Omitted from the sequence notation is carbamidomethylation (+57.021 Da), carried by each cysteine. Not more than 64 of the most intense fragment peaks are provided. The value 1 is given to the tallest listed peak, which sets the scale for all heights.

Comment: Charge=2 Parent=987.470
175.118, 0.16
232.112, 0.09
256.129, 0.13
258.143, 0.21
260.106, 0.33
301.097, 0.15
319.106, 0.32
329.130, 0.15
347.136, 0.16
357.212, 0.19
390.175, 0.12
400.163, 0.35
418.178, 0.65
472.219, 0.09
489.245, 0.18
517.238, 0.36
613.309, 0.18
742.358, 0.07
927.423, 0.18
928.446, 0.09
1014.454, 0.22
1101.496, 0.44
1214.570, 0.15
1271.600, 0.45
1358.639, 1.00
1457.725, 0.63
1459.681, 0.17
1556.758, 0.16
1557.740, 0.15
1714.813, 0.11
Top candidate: VCSAVVSGLSSGQEYQFR, probability 99%
Modifications: only the fixed ones; Elemental formula: C84H132N24O29S; Explained intensity: 90%; Bond coverage: 13 of 17; Neutral mass: 1972.925 Da
Matched peaks: y1 (175.118), y4 (613.309), y5 (742.358), y7 (927.423), y8 (1014.454), y9 (1101.496), y10 (1214.570), y11 (1271.600), y12 (1358.639), y13 (1457.725), y14 (1556.758), y16 (1714.813), b2 (260.106), b3 (347.136), b4 (418.178), b5 (517.238), b3-H2O (329.130), b4-H2O (400.163), a2 (232.112), a5 (489.245), internal SAV (258.143), internal CSA-H2O (301.097), internal CSA (319.106), internal SAVV (357.212)

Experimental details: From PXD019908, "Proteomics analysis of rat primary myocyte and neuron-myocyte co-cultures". Sample species: Rattus norvegicus. The study asks how sympathetic neurons affect cardiomyocyte network dynamics and conduction, using neonatal rat cardiomyocyte monocultures and sympathetic stellate neuron–cardiomyocyte co-cultures. Label-free proteomics compared co-cultures with myocyte monocultures. Only the co-culture runs are in this set. The proteins were cleaved with trypsin. The spectra were recorded on Q Exactive.